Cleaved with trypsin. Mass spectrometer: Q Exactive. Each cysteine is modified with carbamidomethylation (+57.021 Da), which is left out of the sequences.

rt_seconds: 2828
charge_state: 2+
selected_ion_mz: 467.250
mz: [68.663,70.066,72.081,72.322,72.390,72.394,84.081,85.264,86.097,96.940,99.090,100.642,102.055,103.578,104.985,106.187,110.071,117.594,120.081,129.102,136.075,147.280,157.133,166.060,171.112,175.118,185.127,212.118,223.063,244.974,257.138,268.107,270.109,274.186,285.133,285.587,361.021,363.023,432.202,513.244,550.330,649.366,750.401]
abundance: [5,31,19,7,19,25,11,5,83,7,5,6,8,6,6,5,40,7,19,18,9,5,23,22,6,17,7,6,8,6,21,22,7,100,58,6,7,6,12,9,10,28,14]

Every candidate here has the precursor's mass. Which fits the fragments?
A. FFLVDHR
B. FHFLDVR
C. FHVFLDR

(B)
b and y ions matched: 1 for A, 5 for B and 3 for C.

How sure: 95%
Peak assignments: 72.08 is Imm-V, 86.10 is Imm-L/I, 110.07 is Imm-H, 120.08 is Imm-F, 175.12 is y1, 257.14 is a2, 274.19 is y2, 285.13 is b2, 432.20 is b3, 513.24 is internal HFLD, 649.37 is y5